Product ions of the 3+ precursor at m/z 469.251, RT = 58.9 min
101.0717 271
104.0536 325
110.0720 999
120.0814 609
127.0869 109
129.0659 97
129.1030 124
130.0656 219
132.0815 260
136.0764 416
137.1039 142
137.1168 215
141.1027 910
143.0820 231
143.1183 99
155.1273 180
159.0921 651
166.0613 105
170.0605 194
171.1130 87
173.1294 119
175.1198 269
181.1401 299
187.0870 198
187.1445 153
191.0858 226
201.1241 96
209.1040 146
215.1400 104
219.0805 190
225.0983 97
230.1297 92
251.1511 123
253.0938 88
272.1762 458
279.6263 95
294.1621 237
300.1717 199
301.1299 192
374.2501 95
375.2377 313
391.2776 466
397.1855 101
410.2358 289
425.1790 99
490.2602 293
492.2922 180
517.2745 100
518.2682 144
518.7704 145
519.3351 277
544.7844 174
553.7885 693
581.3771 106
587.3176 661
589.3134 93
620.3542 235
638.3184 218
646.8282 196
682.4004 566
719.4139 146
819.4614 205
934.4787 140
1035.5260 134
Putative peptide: LWATDHYQPLR(+6) (high, 99%)
Modified residues: a heavy SILAC label on R11 | Monoisotopic mass: 1404.7246 Da | Cleavages seen: 9 of 10 | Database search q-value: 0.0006 | Source protein: Transcription initiation factor TFIID subunit 5 (TAF5, Q15542) | Residues: 611-621 | Measured neutral mass: 1404.731 Da
Interpreted peaks: 101.0717: immonium Q | 110.0720: immonium H | 136.0764: immonium Y | 159.0921: immonium W | 181.1401: y1 | 225.0983: int. DH-CO | 253.0938: int. DH | 272.1762: a2 | 300.1717: b2 | 301.1299: int. HY | 374.2501: y3-NH3 | 391.2776: y3 | 410.2358: y6++ | 425.1790: int. ATDH | 518.2682: y8++ | 518.7704: y8++ M+1 | 519.3351: y4 | 544.7844: y9-H2O++ | 553.7885: y9++ | 638.3184: y10-NH3++ | 646.8282: y10++ | 682.4004: y5 | 819.4614: y6 | 934.4787: y7 | 1035.5260: y8

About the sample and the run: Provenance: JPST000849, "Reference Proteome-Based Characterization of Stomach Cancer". Species of origin: Homo sapiens. Quantitative proteomic characterization of stomach (gastric) cancer cell lines using a SILAC-labelled reference proteome as an internal standard. Several gastric cancer cell lines (SNU-1, SNU-5, SNU-16, MKN-45, MKN-74) were analysed with replicates and peptide fractionation. The sample: strain: SNU-16; material: cells; health: stomach cancer; fraction: fraction 6. Digestion enzyme: trypsin. How were the spectra acquired? On Q Exactive, using HCD.